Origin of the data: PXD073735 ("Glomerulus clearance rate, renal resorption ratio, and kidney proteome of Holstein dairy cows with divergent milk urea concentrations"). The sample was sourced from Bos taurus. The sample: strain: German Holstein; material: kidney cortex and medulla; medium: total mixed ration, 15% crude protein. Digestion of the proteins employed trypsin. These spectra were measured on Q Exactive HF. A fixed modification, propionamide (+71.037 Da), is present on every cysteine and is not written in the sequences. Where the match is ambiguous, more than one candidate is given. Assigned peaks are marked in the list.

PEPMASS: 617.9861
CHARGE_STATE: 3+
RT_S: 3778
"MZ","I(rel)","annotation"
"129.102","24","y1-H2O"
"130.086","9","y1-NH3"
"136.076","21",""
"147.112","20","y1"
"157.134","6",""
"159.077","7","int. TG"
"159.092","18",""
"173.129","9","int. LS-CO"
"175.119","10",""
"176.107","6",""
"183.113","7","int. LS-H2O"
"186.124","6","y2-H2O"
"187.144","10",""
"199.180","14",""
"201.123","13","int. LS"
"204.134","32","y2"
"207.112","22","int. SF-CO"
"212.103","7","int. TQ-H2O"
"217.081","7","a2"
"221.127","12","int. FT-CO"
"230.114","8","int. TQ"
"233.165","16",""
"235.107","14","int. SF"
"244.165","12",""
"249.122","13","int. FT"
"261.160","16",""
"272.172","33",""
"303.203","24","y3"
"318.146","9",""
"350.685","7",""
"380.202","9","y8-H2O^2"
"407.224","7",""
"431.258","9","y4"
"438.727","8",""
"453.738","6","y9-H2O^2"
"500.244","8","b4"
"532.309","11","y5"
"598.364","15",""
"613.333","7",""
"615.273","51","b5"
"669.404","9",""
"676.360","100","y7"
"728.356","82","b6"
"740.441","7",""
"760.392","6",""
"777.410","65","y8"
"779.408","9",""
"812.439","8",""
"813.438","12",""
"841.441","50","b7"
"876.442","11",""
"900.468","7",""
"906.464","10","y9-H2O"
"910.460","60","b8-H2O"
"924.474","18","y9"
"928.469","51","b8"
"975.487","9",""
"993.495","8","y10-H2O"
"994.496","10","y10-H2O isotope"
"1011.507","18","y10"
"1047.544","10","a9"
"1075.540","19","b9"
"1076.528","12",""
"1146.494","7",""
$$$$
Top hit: DERVDLLSFTGSTQVGK
Conf.: confident, 99%
Formula: C79H130N22O29; Monoisotopic mass: 1850.9374 Da; Neutral mass: 1850.936 Da; Residues whose order the peaks leave open: D1-V4, G11-S12